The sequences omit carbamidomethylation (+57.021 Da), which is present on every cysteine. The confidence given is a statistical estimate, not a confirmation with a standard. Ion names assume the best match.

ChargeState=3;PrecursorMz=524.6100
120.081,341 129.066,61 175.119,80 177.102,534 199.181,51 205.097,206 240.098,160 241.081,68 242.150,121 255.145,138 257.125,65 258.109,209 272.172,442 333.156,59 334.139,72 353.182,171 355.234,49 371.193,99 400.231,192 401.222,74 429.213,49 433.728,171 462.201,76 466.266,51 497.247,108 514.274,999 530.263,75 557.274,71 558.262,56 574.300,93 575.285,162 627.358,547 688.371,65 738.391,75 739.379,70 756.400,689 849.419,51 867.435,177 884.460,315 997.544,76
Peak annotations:
y1 +R: 175.119
y2 +P: 272.172
y3 +Q: 400.231
y4 +N: 514.274
y5 +L: 627.358
y6 +E: 756.400
y7 +Q: 884.460
y8 +L: 997.544
b2 +GF: 205.097
b3 +Q[Deamidated]: 334.139
b4 +Q: 462.201
b5 +L: 575.285
b6 +L: 688.371
y2-NH3: 255.145
y4-NH3: 497.247
y6-H2O: 738.391
y6-NH3: 739.379
y7-NH3: 867.435
y7-H2O^2: 433.728
b5-H2O: 557.274
b5-NH3: 558.262
a2: 177.102
int QL: 242.150
int Q[Deamidated]Q: 258.109
int QLL: 355.234
int Q[Deamidated]QL: 371.193
F immonium: 120.081
Peptide: GFQ[Deamidated]QLLQELNQPR
Confidence: 55%
Lower-ranked matches: GFQQ[Deamidated]LLQELNQPR - 40%
Same sequence; the site is what is uncertain.
Protein: Plasma serine protease inhibitor (SERPINA5, P05154)
Residues: 110-122
Organism: Homo sapiens

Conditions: Species of origin: Homo sapiens. enzyme=trypsin. Ions fragmented via HCD.